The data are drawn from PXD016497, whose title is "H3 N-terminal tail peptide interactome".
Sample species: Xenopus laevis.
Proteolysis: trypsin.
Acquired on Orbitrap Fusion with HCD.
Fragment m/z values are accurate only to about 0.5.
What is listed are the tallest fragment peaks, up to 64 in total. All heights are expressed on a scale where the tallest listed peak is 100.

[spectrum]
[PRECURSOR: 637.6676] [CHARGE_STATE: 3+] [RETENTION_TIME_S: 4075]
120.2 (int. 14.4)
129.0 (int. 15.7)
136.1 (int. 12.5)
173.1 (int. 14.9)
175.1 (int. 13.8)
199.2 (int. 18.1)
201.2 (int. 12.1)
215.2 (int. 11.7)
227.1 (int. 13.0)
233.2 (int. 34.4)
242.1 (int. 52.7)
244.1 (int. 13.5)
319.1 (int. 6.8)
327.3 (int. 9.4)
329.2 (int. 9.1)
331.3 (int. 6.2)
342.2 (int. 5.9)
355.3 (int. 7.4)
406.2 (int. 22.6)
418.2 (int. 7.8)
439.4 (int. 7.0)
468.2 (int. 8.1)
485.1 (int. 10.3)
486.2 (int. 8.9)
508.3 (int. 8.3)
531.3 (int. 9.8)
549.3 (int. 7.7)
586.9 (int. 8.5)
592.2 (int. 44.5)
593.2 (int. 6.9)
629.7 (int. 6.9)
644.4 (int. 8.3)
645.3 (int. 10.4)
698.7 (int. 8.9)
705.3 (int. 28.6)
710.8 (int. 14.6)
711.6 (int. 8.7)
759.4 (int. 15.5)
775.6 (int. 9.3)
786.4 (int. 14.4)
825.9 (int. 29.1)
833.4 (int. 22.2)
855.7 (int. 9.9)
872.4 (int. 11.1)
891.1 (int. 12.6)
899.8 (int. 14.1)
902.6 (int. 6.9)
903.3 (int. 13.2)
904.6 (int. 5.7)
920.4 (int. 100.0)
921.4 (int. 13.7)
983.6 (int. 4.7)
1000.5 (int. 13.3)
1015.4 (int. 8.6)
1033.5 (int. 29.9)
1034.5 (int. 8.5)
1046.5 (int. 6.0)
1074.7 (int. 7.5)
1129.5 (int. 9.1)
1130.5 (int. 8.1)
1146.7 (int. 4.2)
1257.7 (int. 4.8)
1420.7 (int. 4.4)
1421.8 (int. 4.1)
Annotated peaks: 418.2 is y3 +RDK, 531.3 is y4 +L, 644.4 is y5 +I, 759.4 is y6 +D, 872.4 is y7 +L, 1000.5 is y8 +Q, 1129.5 is y9 +E, 1257.7 is y10 +Q, 629.7 is y10(2+), 1420.7 is y11 +Y, 710.8 is y11(2+), 775.6 is y12(2+) +E, 899.8 is y14(2+) +FT, 129.0 is y1-H2O, 983.6 is y8-NH3, 233.2 is a2, 120.2 is imm F, 136.1 is imm Y, 1130.5 is y9 iso1, 1421.8 is y11 iso1
What it could be:
1. LFTEYQEQLDILRDK (0.99)
Formula: C86H135N21O28
Monoisotopic mass: 1909.9785 Da
Error: +1.3 ppm
Intensity explained: 25%
Bond coverage: 11 of 14
Residues the ladder does not order: F2-T3, R13-K15